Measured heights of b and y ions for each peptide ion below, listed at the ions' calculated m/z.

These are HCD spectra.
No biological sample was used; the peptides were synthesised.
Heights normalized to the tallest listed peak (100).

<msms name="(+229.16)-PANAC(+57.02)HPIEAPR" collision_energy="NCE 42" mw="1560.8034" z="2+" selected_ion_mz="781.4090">
<peakList>
  <peak mz="175.119" intensity="62" ion="y1"/>
  <peak mz="272.172" intensity="56" ion="y2"/>
  <peak mz="343.209" intensity="71" ion="y3"/>
  <peak mz="398.260" intensity="47" ion="b2"/>
  <peak mz="440.718" intensity="62" ion="b6²⁺"/>
  <peak mz="512.303" intensity="49" ion="b3"/>
  <peak mz="583.340" intensity="45" ion="b4"/>
  <peak mz="610.308" intensity="23" ion="b9²⁺"/>
  <peak mz="682.388" intensity="73" ion="y6"/>
  <peak mz="743.371" intensity="100" ion="b5"/>
  <peak mz="819.447" intensity="31" ion="y7"/>
  <peak mz="880.430" intensity="61" ion="b6"/>
  <peak mz="1050.515" intensity="21" ion="y9"/>
  <peak mz="1164.558" intensity="15" ion="y10"/>
</peakList>
</msms>

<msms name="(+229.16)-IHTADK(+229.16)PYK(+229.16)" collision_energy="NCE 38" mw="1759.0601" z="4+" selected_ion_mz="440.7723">
<peakList>
  <peak mz="240.660" intensity="50" ion="b2²⁺"/>
  <peak mz="291.184" intensity="28" ion="b3²⁺"/>
  <peak mz="318.700" intensity="23" ion="y3²⁺"/>
  <peak mz="326.703" intensity="5" ion="b4²⁺"/>
  <peak mz="343.254" intensity="79" ion="b1"/>
  <peak mz="375.566" intensity="8" ion="b6³⁺"/>
  <peak mz="376.276" intensity="100" ion="y1"/>
  <peak mz="384.216" intensity="24" ion="b5²⁺"/>
  <peak mz="473.278" intensity="100" ion="y8³⁺"/>
  <peak mz="480.313" intensity="49" ion="b2"/>
  <peak mz="497.328" intensity="82" ion="y4²⁺"/>
  <peak mz="539.339" intensity="65" ion="y2"/>
  <peak mz="554.842" intensity="50" ion="y5²⁺"/>
  <peak mz="562.845" intensity="13" ion="b6²⁺"/>
  <peak mz="590.361" intensity="44" ion="y6²⁺"/>
  <peak mz="636.392" intensity="87" ion="y3"/>
  <peak mz="640.884" intensity="20" ion="y7²⁺"/>
  <peak mz="767.425" intensity="11" ion="b5"/>
</peakList>
</msms>

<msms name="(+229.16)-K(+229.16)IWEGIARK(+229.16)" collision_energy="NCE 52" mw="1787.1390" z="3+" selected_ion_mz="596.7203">
<peakList>
  <peak mz="294.218" intensity="34" ion="b1²⁺"/>
  <peak mz="302.211" intensity="5" ion="y3²⁺"/>
  <peak mz="350.760" intensity="21" ion="b2²⁺"/>
  <peak mz="376.276" intensity="100" ion="y1"/>
  <peak mz="387.263" intensity="12" ion="y5²⁺"/>
  <peak mz="443.799" intensity="8" ion="b3²⁺"/>
  <peak mz="508.321" intensity="17" ion="b4²⁺"/>
  <peak mz="536.831" intensity="25" ion="b5²⁺"/>
  <peak mz="587.428" intensity="43" ion="b1"/>
  <peak mz="700.512" intensity="13" ion="b2"/>
  <peak mz="773.519" intensity="12" ion="y5"/>
  <peak mz="902.562" intensity="6" ion="y6"/>
  <peak mz="1072.656" intensity="10" ion="b5"/>
  <peak mz="1088.641" intensity="7" ion="y7"/>
  <peak mz="1201.725" intensity="6" ion="y8"/>
</peakList>
</msms>

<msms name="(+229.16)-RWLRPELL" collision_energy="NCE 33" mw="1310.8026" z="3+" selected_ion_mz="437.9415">
<peakList>
  <peak mz="132.102" intensity="100" ion="y1"/>
  <peak mz="193.639" intensity="50" ion="b1²⁺"/>
  <peak mz="245.186" intensity="17" ion="y2"/>
  <peak mz="343.221" intensity="17" ion="b3²⁺"/>
  <peak mz="386.271" intensity="8" ion="b1"/>
  <peak mz="421.272" intensity="25" ion="b4²⁺"/>
  <peak mz="471.281" intensity="8" ion="y4"/>
  <peak mz="534.319" intensity="83" ion="b6²⁺"/>
  <peak mz="590.861" intensity="17" ion="b7²⁺"/>
  <peak mz="627.382" intensity="8" ion="y5"/>
  <peak mz="740.466" intensity="17" ion="y6"/>
  <peak mz="926.546" intensity="17" ion="y7"/>
</peakList>
</msms>

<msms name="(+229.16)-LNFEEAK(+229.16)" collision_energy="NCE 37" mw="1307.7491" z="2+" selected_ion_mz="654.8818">
<peakList>
  <peak mz="343.254" intensity="97" ion="b1"/>
  <peak mz="376.276" intensity="80" ion="y1"/>
  <peak mz="447.313" intensity="100" ion="y2"/>
  <peak mz="457.297" intensity="81" ion="b2"/>
  <peak mz="576.355" intensity="98" ion="y3"/>
  <peak mz="604.366" intensity="34" ion="b3"/>
  <peak mz="705.398" intensity="68" ion="y4"/>
  <peak mz="733.408" intensity="67" ion="b4"/>
  <peak mz="852.466" intensity="43" ion="y5"/>
  <peak mz="862.451" intensity="70" ion="b5"/>
  <peak mz="933.488" intensity="35" ion="b6"/>
  <peak mz="966.509" intensity="76" ion="y6"/>
</peakList>
</msms>

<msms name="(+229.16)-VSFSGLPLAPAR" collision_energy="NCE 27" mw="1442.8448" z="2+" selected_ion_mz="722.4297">
<peakList>
  <peak mz="175.119" intensity="37" ion="y1"/>
  <peak mz="329.239" intensity="100" ion="b1"/>
  <peak mz="343.209" intensity="26" ion="y3"/>
  <peak mz="414.246" intensity="10" ion="y4"/>
  <peak mz="416.271" intensity="30" ion="b2"/>
  <peak mz="563.339" intensity="18" ion="b3"/>
  <peak mz="624.383" intensity="36" ion="y6"/>
  <peak mz="650.371" intensity="11" ion="b4"/>
  <peak mz="737.467" intensity="3" ion="y7"/>
  <peak mz="794.488" intensity="8" ion="y8"/>
  <peak mz="820.477" intensity="36" ion="b6"/>
  <peak mz="881.520" intensity="12" ion="y9"/>
  <peak mz="1028.589" intensity="9" ion="y10"/>
  <peak mz="1101.651" intensity="19" ion="b9"/>
  <peak mz="1115.621" intensity="39" ion="y11"/>
  <peak mz="1269.740" intensity="5" ion="b11"/>
</peakList>
</msms>

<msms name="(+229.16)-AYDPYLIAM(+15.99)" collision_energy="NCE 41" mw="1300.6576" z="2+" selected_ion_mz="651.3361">
<peakList>
  <peak mz="166.053" intensity="33" ion="y1"/>
  <peak mz="237.090" intensity="25" ion="y2"/>
  <peak mz="301.207" intensity="12" ion="b1"/>
  <peak mz="464.271" intensity="12" ion="b2"/>
  <peak mz="579.298" intensity="100" ion="b3"/>
  <peak mz="676.350" intensity="28" ion="b4"/>
  <peak mz="839.414" intensity="54" ion="b5"/>
  <peak mz="952.498" intensity="13" ion="b6"/>
</peakList>
</msms>

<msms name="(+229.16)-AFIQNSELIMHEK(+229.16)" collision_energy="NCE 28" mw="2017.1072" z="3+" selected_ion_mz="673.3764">
<peakList>
  <peak mz="301.207" intensity="6" ion="b1"/>
  <peak mz="321.692" intensity="57" ion="y3²⁺"/>
  <peak mz="376.276" intensity="37" ion="y1"/>
  <peak mz="387.212" intensity="50" ion="y4²⁺"/>
  <peak mz="443.755" intensity="18" ion="y5²⁺"/>
  <peak mz="448.276" intensity="6" ion="b2"/>
  <peak mz="500.297" intensity="22" ion="y6²⁺"/>
  <peak mz="505.318" intensity="64" ion="y2"/>
  <peak mz="561.360" intensity="13" ion="b3"/>
  <peak mz="564.818" intensity="3" ion="y7²⁺"/>
  <peak mz="608.334" intensity="5" ion="y8²⁺"/>
  <peak mz="642.377" intensity="100" ion="y3"/>
  <peak mz="665.355" intensity="4" ion="y9²⁺"/>
  <peak mz="689.418" intensity="18" ion="b4"/>
  <peak mz="729.385" intensity="4" ion="y10²⁺"/>
  <peak mz="757.405" intensity="19" ion="b11²⁺"/>
  <peak mz="773.418" intensity="68" ion="y4"/>
  <peak mz="785.927" intensity="3" ion="y11²⁺"/>
  <peak mz="803.461" intensity="10" ion="b5"/>
  <peak mz="821.927" intensity="18" ion="b12²⁺"/>
  <peak mz="859.461" intensity="4" ion="y12²⁺"/>
  <peak mz="886.502" intensity="21" ion="y5"/>
  <peak mz="890.493" intensity="4" ion="b6"/>
  <peak mz="999.586" intensity="8" ion="y6"/>
  <peak mz="1019.536" intensity="47" ion="b7"/>
  <peak mz="1132.620" intensity="36" ion="b8"/>
  <peak mz="1215.661" intensity="1" ion="y8"/>
  <peak mz="1245.704" intensity="14" ion="b9"/>
  <peak mz="1376.745" intensity="11" ion="b10"/>
</peakList>
</msms>

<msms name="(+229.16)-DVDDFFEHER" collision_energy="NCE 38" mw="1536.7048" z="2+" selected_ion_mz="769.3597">
<peakList>
  <peak mz="175.119" intensity="80" ion="y1"/>
  <peak mz="304.162" intensity="15" ion="y2"/>
  <peak mz="345.197" intensity="68" ion="b1"/>
  <peak mz="441.220" intensity="63" ion="y3"/>
  <peak mz="444.266" intensity="16" ion="b2"/>
  <peak mz="559.292" intensity="53" ion="b3"/>
  <peak mz="617.783" intensity="11" ion="b8²⁺"/>
  <peak mz="674.319" intensity="100" ion="b4"/>
  <peak mz="682.304" intensity="7" ion="b9²⁺"/>
  <peak mz="717.331" intensity="7" ion="y5"/>
  <peak mz="821.388" intensity="44" ion="b5"/>
  <peak mz="864.400" intensity="63" ion="y6"/>
  <peak mz="968.456" intensity="29" ion="b6"/>
  <peak mz="979.427" intensity="40" ion="y7"/>
  <peak mz="1094.454" intensity="11" ion="y8"/>
  <peak mz="1097.499" intensity="39" ion="b7"/>
  <peak mz="1193.522" intensity="29" ion="y9"/>
</peakList>
</msms>